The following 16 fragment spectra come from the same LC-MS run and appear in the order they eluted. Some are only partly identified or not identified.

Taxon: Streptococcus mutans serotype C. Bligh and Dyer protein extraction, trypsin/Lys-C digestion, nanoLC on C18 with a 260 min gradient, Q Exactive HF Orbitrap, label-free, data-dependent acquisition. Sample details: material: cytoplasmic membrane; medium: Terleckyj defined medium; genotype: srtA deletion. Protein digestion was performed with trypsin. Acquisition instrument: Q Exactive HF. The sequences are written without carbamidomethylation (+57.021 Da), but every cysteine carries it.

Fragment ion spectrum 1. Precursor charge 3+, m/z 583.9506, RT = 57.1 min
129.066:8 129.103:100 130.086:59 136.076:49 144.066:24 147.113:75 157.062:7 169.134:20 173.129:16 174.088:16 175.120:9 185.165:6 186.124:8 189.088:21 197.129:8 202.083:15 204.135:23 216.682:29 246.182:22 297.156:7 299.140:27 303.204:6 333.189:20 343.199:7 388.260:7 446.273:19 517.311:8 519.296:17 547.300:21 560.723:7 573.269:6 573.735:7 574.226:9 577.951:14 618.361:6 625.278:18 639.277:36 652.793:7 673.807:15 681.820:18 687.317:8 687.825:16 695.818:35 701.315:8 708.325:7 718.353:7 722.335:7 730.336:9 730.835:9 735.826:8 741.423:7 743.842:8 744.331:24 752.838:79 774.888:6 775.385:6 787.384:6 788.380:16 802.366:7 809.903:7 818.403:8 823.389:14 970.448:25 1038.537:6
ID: NSLSHNLSTGDLLNVK with a calcium ion in place of two protons (+37.947 Da); the site is not settled
Certainty: uncertain
Precursor neutral mass: 1748.830 Da
Peak labels: y1-H2O 129.103, y1-NH3 130.086, y1 147.113, a2 174.088, int ST 189.088, b2 202.083, y2 246.182, b3-H2O 297.156, y3-NH3 343.199, b11-H2O^2 573.735, b11-NH3^2 574.226, precursor-H2O^3 577.951, b12^2 639.277, b13^2 695.818, y13^2 718.353, y6-NH3 722.335, b14-H2O^2 743.842, b14-NH3^2 744.331, b14^2 752.838, y14^2 774.888, y14^2+i 775.385, b15^2 802.366, y15^2 818.403

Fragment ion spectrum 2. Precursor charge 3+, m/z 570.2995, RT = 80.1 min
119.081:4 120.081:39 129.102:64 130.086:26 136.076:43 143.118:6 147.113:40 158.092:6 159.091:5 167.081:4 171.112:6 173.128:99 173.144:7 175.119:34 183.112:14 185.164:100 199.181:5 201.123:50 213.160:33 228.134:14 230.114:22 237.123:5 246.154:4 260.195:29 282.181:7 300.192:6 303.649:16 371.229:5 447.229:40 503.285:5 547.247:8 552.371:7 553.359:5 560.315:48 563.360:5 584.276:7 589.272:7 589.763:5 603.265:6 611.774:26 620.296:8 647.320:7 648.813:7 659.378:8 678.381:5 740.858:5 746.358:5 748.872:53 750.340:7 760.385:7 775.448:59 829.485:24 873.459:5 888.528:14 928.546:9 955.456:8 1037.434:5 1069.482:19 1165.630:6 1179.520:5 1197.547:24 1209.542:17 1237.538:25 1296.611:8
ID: IVSLVQNGEMINELK plus a sodium ion in place of a proton (+21.982 Da), site not determined
Certainty: probable
Precursor neutral mass: 1707.877 Da
Peak labels: y1-H2O 129.102, y1-NH3 130.086, y1 147.113, a2 185.164, b2 213.160, y2 260.195, b3-H2O 282.181, b3 300.192, y3-H2O 371.229, y4 503.285, y11^2 648.813, y13^2 748.872, y8 955.456, y9 1069.482, y10 1197.547, y11 1296.611

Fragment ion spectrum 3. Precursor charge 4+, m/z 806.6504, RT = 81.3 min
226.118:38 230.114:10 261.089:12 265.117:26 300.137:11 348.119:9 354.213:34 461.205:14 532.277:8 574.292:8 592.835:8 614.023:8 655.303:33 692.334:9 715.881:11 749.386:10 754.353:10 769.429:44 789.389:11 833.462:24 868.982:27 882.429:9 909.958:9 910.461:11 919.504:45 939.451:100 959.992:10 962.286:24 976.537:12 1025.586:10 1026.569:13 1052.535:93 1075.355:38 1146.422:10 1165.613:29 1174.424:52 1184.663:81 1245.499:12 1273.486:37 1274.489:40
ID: YEDCADADLVVITAGAPQKPGETRLDLVGK plus a sodium ion in place of a proton (+21.982 Da), site not determined
Certainty: uncertain
Precursor neutral mass: 3222.572 Da
Peak labels: int GAP 226.118, int TAG 230.114, int PQK 354.213, y11^2 592.835, y14^2 769.429, y16^2 833.462, y17^2 868.982, y18^2 919.504, b8 962.286, y20^2 1025.586, b9 1075.355, b10 1174.424, y11 1184.663, a11 1245.499, b11 1273.486, b11+i 1274.489

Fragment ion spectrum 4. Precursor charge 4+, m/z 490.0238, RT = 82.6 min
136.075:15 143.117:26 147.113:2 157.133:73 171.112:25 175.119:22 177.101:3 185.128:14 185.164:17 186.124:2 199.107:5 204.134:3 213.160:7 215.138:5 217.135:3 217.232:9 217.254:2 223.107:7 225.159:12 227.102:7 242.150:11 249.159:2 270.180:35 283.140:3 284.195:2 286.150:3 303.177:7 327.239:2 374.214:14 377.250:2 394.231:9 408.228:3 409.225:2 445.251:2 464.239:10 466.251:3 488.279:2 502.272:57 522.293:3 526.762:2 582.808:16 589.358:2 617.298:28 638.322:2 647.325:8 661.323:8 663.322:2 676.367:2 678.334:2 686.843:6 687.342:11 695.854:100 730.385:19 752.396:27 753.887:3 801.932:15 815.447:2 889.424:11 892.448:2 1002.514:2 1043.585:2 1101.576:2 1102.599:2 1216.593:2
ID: AIGLVIPELNGKLDGAAQR, carrying a sodium ion in place of a proton (+21.982 Da) at an undetermined site
Certainty: probable
Precursor neutral mass: 1956.066 Da
Peak labels: int IG-CO 143.117, a2 157.133, int IG 171.112, y1 175.119, b2 185.128, int LV-CO 185.164, int GK 186.124, int LV 213.160, b3 242.150, int GLV 270.180, int IGL 284.195, y2-NH3 286.150, y2 303.177, y3 374.214, y4 445.251, y13^3 464.239, y5 502.272, y6 617.298, y12-H2O^2 638.322, y12^2 647.325, int PE(na)LNGK 661.323, y13-H2O^2 686.843, y13-NH3^2 687.342, y13^2 695.854, y7 730.385, y14^2 752.396, y15^2 801.932

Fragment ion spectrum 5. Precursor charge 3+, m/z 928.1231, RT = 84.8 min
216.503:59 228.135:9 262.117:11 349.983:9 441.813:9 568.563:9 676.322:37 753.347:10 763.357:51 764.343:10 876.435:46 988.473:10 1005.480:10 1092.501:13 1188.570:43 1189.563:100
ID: ALDNSNLLAFKDQYPSQ(deam)LSGGMQQR
Certainty: probable
Monoisotopic mass: 2781.3392 Da
Precursor neutral mass: 2781.347 Da
Peak labels: int NL 228.135, y6 676.322, y7 763.357, y8 876.435, y9 1005.480, y10 1092.501, y11 1189.563

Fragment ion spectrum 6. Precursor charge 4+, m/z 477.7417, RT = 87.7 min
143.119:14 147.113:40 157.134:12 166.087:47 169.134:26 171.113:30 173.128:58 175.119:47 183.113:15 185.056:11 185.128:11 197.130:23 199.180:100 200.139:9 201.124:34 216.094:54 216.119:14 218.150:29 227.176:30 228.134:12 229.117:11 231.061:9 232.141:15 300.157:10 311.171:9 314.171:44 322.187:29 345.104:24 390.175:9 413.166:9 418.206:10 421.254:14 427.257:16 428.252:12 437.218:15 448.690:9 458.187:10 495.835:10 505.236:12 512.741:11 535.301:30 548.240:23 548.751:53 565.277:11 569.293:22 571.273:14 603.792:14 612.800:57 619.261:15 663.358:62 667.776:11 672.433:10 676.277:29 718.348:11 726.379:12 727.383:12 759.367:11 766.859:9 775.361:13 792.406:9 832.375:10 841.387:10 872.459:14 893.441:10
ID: IIDDNLSLVENAQNLAK and a potassium ion in place of a proton (+37.956 Da), position not fixed by the fragments
Certainty: probable
Precursor neutral mass: 1906.938 Da
Peak labels: y1 147.113, a2 199.180, y2-H2O 200.139, y2-NH3 201.124, y2 218.150, b2 227.176, y6-NH3^2 314.171, int DDN 345.104, y4-NH3 428.252, int IDDN 458.187, y9^2 512.741, y10^2 569.293, b5 571.273, y11-H2O^2 603.792, y11^2 612.800, y13^2 726.379, y14-NH3^2 775.361, y15-H2O^2 832.375, y15^2 841.387

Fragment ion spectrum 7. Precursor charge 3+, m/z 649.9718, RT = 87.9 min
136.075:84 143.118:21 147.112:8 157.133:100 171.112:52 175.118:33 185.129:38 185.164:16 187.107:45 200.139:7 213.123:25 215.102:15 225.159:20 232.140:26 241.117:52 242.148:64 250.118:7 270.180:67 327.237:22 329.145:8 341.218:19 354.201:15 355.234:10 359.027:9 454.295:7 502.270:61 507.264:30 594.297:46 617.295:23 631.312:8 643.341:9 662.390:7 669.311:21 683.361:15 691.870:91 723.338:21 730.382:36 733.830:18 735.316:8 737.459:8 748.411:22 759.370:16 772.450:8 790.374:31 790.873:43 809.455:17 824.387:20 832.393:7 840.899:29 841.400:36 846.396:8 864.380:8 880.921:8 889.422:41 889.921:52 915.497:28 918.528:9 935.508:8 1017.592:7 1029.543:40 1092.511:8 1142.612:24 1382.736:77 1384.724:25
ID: GNPTLEVEVYTESGAFGR + a sodium ion in place of a proton (+21.982 Da) (site open)
Certainty: uncertain
Precursor neutral mass: 1946.894 Da
Peak labels: immonium Y 136.075, y1 175.118, y2 232.140, y5 507.264, y6 594.297, y7 723.338, y8 824.387

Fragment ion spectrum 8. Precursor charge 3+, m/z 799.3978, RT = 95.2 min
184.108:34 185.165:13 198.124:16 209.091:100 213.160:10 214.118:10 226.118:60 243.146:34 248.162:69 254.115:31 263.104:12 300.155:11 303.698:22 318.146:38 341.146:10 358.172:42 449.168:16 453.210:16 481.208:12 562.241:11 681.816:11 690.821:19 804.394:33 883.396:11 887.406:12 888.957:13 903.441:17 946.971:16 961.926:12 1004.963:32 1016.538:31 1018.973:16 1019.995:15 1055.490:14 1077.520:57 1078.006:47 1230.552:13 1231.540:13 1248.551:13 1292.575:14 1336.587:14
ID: NKDFDAIVIPGYYTETGLITK with a potassium ion in place of a proton (+37.956 Da); the site is not settled
Certainty: uncertain
Precursor neutral mass: 2395.172 Da
Peak labels: int IV-CO 185.165, int IV 213.160, b2-NH3 226.118, b2 243.146, y2 248.162, int DF 263.104, int DAI 300.155, int PGY 318.146, b3-NH3 341.146, b3 358.172, int DFDA 449.168, int PGYY 481.208, y12-H2O^2 681.816, y12^2 690.821, b7 804.394, y16^2 888.957, b8 903.441, b17^2 961.926, b9 1016.538, y18^2 1019.995, y19^2 1077.520

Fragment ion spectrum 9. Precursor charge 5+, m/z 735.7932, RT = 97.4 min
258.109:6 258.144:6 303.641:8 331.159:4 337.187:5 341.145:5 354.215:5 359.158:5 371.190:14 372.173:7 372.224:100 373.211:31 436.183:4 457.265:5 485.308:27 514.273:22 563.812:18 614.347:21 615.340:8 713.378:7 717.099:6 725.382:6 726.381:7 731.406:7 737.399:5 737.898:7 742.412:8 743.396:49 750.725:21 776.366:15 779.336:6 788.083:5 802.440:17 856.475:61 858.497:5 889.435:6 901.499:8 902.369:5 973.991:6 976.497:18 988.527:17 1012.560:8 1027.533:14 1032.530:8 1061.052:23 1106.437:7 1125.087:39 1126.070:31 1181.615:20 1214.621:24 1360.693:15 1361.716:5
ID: IKKDPSTAADVFSLPHDQLGQLVDSGVIQ(deam)EIPQK
Certainty: probable
Monoisotopic mass: 3673.9203 Da
Precursor neutral mass: 3673.930 Da
Peak labels: int AAD 258.109, y2-NH3 258.144, int STAA 331.159, y3-H2O 354.215, int IQ(deam)E 372.173, y3 372.224, b4 485.308, b10^2 514.273, b11^2 563.812, y5 614.347, y6-H2O 725.382, b14^2 737.399, b14^2+i 737.898, y6 743.396, b22^3 788.083, y7 856.475, y9 1012.560, b10 1027.533, b19^2 1032.530, b20^2 1061.052, b21^2 1125.087, b22^2 1181.615, y11 1214.621, b13 1360.693

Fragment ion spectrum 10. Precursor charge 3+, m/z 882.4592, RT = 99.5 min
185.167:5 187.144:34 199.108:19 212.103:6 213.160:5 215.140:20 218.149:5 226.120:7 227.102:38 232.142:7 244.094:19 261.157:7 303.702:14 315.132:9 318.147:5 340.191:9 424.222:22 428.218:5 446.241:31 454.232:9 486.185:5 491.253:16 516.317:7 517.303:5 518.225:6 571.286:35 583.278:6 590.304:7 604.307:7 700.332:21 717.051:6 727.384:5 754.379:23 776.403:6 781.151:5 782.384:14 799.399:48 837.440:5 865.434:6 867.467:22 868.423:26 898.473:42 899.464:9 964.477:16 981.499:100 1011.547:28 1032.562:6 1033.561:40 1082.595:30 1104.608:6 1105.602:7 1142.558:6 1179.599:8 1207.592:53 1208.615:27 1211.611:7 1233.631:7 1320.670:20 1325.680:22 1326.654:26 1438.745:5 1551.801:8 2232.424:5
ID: LPERDE(me)INPEINEALVVEFYNK
Certainty: uncertain
Could also be: LPERD(me)EINPEINEALVVEFYNK [outside chance]; LPE(me)RDEINPEINEALVVEFYNK [outside chance]; LPER(me)DEINPEINEALVVEFYNK [outside chance]
Precursor neutral mass: 2644.356 Da
Peak labels for the leading candidate: int LV-CO 185.167, int PE-CO 199.108, int NP 212.103, int LV 213.160, int PE 227.102, int NE 244.094, y2 261.157, int NEA 315.132, b3 340.191, y3 424.222, int INEA 428.218, int INPE 454.232, b8^2 491.253, y4 571.286, int PEINE 583.278, b10^2 604.307, y5 700.332, b6 754.379, b13^2 782.384, y6 799.399, b15-H2O^2 865.434, b7 867.467, y7 898.473, b8-NH3 964.477, b8 981.499, y8 1011.547, y9 1082.595, a10 1179.599, b10 1207.592, y10 1211.611, b11 1320.670, y11 1325.680, y12 1438.745

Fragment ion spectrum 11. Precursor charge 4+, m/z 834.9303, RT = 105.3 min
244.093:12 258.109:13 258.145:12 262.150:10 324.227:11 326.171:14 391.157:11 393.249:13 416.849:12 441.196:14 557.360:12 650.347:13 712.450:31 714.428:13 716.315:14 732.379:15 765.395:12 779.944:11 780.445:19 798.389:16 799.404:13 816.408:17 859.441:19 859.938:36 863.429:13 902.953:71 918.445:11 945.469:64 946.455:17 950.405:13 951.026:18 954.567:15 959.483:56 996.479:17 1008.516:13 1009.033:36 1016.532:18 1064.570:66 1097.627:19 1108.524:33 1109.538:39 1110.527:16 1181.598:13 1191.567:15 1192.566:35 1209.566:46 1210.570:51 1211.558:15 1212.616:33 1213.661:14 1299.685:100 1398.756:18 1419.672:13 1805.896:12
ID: KTPEVDQFYTPLLSSTMVSDE(me)LERPNVVK
Certainty: outside chance
Precursor neutral mass: 3335.692 Da
Peak labels: int DQ 244.093, int PLL 324.227, int PEV 326.171, int DQF 391.157, int PEVD 441.196, y11^2 650.347, y6 712.450, y13^2 765.395, b7 798.389, y15^2 859.441, y15^2+i 859.938, y16^2 902.953, b8 945.469, y8 954.567, y17^2 959.483, y19^2 1064.570, y9 1097.627, b9 1108.524, b10-H2O 1191.567, b10-NH3 1192.566, b10 1209.566, b10+i 1210.570, y11 1299.685, y12 1398.756

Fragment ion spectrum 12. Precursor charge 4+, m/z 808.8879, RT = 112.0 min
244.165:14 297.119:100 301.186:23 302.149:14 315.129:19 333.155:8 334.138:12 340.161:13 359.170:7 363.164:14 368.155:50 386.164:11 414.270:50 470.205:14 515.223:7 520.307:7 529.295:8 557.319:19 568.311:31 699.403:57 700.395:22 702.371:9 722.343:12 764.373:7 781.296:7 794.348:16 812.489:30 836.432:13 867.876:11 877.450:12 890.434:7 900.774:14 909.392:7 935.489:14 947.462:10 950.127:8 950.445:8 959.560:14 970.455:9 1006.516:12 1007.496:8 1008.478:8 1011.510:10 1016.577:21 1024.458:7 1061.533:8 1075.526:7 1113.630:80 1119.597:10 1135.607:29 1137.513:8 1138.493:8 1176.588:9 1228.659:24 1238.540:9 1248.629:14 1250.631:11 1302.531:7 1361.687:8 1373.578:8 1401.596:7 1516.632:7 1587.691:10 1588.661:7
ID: EANAFADYTEVKDTEGAAVDPGFLGLDIGPK with a sodium ion in place of a proton (+21.982 Da); the site is not settled
Certainty: probable
Precursor neutral mass: 3231.522 Da
Peak labels: y2 244.165, b3-H2O 297.119, y3 301.186, int PGF 302.149, b3 315.129, int NAF 333.155, int FAD 334.138, b4-H2O 368.155, b4 386.164, y4 414.270, b5-H2O 515.223, y5 529.295, y11^2 557.319, y7 699.403, y8 812.489, y26^3 900.774, y19^2 947.462, y9 959.560, y20^2 1011.510, y10 1016.577, y11 1113.630, y12 1228.659

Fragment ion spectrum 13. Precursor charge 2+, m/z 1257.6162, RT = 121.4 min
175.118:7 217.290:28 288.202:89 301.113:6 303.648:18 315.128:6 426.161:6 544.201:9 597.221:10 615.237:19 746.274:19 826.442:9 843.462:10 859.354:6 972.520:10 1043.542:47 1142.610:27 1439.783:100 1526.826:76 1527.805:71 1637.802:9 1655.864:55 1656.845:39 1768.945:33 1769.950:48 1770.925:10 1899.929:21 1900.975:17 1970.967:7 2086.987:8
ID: N(deam)GQGADAMLESPSLVAEQQLADLR
Certainty: probable
Monoisotopic mass: 2513.2068 Da
Precursor neutral mass: 2513.218 Da
Peak labels: y1 175.118, y2 288.202, b3 301.113, int GADA 315.128, b6 544.201, b7-H2O 597.221, b7 615.237, b8 746.274, y7-NH3 826.442, y7 843.462, b9 859.354, y8 972.520, y9 1043.542, y10 1142.610, y13 1439.783, y14 1526.826, y15 1655.864, y16 1768.945, y16+i 1769.950

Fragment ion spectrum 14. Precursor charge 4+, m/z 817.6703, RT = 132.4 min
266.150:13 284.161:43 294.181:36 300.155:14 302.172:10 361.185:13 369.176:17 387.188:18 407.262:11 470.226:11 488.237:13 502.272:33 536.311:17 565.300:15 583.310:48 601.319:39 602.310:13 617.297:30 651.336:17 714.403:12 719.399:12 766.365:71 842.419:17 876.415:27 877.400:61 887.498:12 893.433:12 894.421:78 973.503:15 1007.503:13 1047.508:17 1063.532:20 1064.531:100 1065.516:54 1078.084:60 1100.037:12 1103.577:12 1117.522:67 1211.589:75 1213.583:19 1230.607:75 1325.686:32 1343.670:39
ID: ITSIADIPAGYIDKENELIFGIQN(deam)DELFK
Certainty: probable
Monoisotopic mass: 3266.6598 Da
Precursor neutral mass: 3266.652 Da
Peak labels: b3-H2O 284.161, y2 294.181, int IAD 300.155, b3 302.172, int SIAD 387.188, y3 407.262, y4 536.311, b6-H2O 583.310, b6 601.319, int PAGYID 617.297, y5 651.336, b7 714.403, y12^2 719.399, y6 766.365, b16-H2O^2 842.419, y7-H2O 876.415, y7-NH3 877.400, y7 894.421, y8 1007.503, y9-NH3 1047.508, y9 1064.531, y10 1211.589, y23-NH3^2 1325.686

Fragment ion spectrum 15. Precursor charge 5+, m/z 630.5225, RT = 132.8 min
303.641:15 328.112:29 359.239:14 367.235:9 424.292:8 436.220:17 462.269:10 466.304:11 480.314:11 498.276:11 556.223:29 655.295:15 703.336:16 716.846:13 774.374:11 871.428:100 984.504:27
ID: LGIPVVAMVDTNADPDDIDVIIPANDDAIR as its M+1 isotope
Certainty: uncertain
Could also be: LGIPVVAMVDTN(deam)ADPDDIDVIIPANDDAIR [outside chance]
Precursor neutral mass: 3147.576 Da (M+1 peak)
Peak labels for the leading candidate: int DPD 328.112, y3 359.239, int GIPV 367.235, y8^2 436.220, b5 480.314, int PVVAM 498.276, int PDDID 556.223, int PDDIDV 655.295, y6 703.336, y7 774.374, y8 871.428, y9 984.504

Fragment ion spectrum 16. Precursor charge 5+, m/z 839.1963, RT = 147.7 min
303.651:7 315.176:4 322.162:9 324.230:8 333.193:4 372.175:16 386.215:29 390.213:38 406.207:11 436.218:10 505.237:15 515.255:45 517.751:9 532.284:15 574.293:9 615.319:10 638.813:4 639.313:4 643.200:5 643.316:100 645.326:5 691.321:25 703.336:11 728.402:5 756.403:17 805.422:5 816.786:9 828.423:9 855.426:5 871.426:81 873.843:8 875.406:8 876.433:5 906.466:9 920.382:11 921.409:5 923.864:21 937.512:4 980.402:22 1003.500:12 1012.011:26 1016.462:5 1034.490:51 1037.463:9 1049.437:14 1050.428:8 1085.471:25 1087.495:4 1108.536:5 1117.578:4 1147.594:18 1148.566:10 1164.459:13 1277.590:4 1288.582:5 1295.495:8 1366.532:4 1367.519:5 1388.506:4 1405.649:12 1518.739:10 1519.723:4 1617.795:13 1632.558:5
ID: RSAAEQIDYIEELVNKYPIITIEDAMDENDWDGWK with a sodium ion in place of a proton (+21.982 Da); the site is not settled
Certainty: probable
Precursor neutral mass: 4190.945 Da
Peak labels: b3 315.176, b6^2 322.162, int PII 324.230, y2 333.193, int IEE 372.175, b4 386.215, y3 390.213, int NKY 406.207, b8^2 436.218, y4 505.237, b5 515.255, b9^2 517.751, b10^2 574.293, a6 615.319, b11^2 638.813, b11^2+i 639.313, b6 643.316, y5 691.321, b12^2 703.336, a7 728.402, b7 756.403, y13^2 816.786, b8 871.426, y7 920.382, y15^2 923.864, y16^2 980.402, b17-NH3^2 1003.500, b17^2 1012.011, b9-H2O 1016.462, b9 1034.490, y8 1049.437, y18^2 1085.471, b10 1147.594, y9 1164.459, y10 1295.495, y11 1366.532, b12 1405.649, b13 1518.739, b14 1617.795, y13 1632.558